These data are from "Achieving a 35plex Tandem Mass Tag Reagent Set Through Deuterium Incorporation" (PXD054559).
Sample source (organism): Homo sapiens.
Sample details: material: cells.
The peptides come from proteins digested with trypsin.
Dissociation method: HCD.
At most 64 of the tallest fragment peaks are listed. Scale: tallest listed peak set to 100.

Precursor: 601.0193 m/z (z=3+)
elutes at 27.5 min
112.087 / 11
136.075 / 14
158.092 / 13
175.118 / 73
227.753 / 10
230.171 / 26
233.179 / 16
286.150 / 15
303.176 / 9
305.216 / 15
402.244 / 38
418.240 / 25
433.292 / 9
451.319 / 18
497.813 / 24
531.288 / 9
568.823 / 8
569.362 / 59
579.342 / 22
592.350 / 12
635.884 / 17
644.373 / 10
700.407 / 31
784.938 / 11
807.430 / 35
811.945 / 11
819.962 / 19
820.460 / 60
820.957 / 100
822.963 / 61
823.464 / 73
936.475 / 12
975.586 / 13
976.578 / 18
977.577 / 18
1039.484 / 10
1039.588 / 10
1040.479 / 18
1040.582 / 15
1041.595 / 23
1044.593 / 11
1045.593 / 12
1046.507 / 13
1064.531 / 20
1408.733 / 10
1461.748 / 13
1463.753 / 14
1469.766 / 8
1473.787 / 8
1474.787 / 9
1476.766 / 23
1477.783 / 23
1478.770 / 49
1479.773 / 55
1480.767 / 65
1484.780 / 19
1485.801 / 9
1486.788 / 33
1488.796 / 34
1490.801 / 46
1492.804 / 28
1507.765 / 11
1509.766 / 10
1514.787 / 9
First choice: [+304.2071]-K[+304.2071]QEYLEVQR
Confidence: 0.99
Modifications: a TMTpro tag on the N-terminus and a TMTpro tag on K1; Chemical formula: C68[13C]14H135N17[15N]4O23; Precursor error: -1.7 ppm; Bond coverage: 8 of 8; Protein match: Hepatocyte growth factor-regulated tyrosine kinase substrate (HGS, O14964); Observed mass: 1800.036 Da
Peak assignments: 175.118 (y1) | 303.176 (y2) | 402.244 (y3) | 531.288 (y4) | 644.373 (y5) | 807.430 (y6) | 936.475 (y7) | 1064.531 (y8) | 433.292 (b2 2+) | 497.813 (b3 2+) | 579.342 (b4 2+) | 635.884 (b5 2+) | 700.407 (b6 2+) | 158.092 (y1-NH3) | 286.150 (y2-NH3) | 977.577 (b3-NH3) | 112.087 (immonium R-NH3) | 136.075 (immonium Y) | 305.216 (tag ion)